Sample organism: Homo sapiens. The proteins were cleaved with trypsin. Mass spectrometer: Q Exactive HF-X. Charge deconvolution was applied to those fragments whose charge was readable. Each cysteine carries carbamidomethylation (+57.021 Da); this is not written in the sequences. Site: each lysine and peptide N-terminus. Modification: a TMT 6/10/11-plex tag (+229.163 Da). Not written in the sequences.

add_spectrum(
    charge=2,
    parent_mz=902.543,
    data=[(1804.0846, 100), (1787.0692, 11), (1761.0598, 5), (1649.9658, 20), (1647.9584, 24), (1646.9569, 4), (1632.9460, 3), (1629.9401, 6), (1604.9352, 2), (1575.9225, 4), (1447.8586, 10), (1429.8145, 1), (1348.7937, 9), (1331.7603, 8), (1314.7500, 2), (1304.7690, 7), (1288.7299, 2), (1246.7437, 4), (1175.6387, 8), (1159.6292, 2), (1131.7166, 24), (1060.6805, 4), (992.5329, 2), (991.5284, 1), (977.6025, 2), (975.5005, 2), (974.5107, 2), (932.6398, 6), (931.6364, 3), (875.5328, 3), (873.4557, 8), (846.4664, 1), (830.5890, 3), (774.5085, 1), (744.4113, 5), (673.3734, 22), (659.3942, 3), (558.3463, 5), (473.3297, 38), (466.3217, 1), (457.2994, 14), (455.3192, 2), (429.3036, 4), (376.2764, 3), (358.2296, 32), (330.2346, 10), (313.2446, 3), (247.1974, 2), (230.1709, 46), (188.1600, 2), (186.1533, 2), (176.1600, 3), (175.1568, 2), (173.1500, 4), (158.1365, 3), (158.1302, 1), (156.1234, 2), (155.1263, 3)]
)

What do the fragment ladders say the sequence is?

At charge 2+, a precursor m/z of 902.543 gives a neutral mass of 1803.071 Da.

y series from the C-terminal end, starting value H2O + H+ (19.018):
y1 376.2764: +357.2586 = K(+229.16)
y2 473.3297: +97.0533 = P
y3 830.5890: +357.2593 = K(+229.16)
y4 931.6364: +101.0474 = T
y5 1060.6805: +129.0441 = E
y6 1131.7166: +71.0361 = A
y7 1246.7437: +115.0271 = D
Interval from the last y ion to the full peptide (MH+): 557.34 = an unresolved gap

b series, read from the N-terminus, starting from a proton (1.007):
b1 358.2296: +357.2223 = Q with the terminal +229.16
b2 457.2994: +99.0698 = V
b3 558.3463: +101.0469 = T
b4 673.3734: +115.0271 = D
b5 744.4113: +71.0379 = A
b6 873.4557: +129.0444 = E
b7 974.5107: +101.0550 = T
b8 1331.7603: +357.2496 = K(+229.16)
Interval from the last b ion to the full peptide (MH+ less H2O): 454.31 = a gap consistent with K(+229.16) + P

Record: peptide QVTDAETKPK, matched; mass 1803.071 Da, calculated.

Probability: 0.99
Annotated peaks: y1 +K at 376.2764 | y2 +P at 473.3297 | y3 +K at 830.5890 | y4 +T at 931.6364 | y5 +E at 1060.6805 | y6 +A at 1131.7166 | y7 +D at 1246.7437 | b1 +Q at 358.2296 | b2 +V at 457.2994 | b3 +T at 558.3463 | b4 +D at 673.3734 | b5 +A at 744.4113 | b6 +E at 873.4557 | b7 +T at 974.5107 | b8 +K at 1331.7603 | y2-H2O at 455.3192 | a1 at 330.2346 | a2 at 429.3036 | precursor at 1804.0846 | AETK internal at 659.3942 | whole tag at 230.1709